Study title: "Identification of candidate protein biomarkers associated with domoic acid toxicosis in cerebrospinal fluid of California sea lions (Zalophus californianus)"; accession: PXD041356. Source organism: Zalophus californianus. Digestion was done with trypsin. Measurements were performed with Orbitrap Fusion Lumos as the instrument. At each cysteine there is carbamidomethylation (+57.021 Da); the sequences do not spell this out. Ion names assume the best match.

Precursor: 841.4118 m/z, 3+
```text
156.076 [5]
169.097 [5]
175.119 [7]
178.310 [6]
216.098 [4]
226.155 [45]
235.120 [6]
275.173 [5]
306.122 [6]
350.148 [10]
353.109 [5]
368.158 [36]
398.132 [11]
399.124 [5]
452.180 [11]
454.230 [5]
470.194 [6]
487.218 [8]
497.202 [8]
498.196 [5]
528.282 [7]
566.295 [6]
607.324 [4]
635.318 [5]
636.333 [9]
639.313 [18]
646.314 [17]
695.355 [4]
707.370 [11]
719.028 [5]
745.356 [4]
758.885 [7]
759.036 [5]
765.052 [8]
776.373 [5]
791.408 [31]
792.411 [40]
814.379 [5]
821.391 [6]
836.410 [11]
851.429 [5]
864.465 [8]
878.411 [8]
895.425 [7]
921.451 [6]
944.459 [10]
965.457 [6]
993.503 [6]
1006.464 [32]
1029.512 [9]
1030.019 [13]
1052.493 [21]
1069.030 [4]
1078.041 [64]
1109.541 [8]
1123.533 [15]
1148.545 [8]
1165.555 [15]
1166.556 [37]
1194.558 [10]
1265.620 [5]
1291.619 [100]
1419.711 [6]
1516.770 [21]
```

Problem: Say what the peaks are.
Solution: 175.12 y1, 636.33 y6, 707.37 y7, 836.41 y8, 965.46 y9, 1052.49 y10, 1123.53 y11, 1194.56 y12, 1291.62 y13, 646.31 y13^2, 1419.71 y14, 1516.77 y15, 758.89 y15^2, 851.43 y17^2, 944.46 y19^2, 1029.51 y21^2, 1078.04 y22^2, 719.03 y22^3, 368.16 b3, 635.32 b6, 821.39 b8, 878.41 b9, 1006.46 b10, 1069.03 y22-18^2, 350.15 b3-18, 1165.56 b24-18^2, 607.32 a6, 169.10 internal PA, 226.16 internal PK, 235.12 internal HP, 454.23 internal PGIGE, 1030.02 y21^2 M+1

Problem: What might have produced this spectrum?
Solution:
- TEHPGIGEGQPKPAASEEASSTSVR (prob. 99%)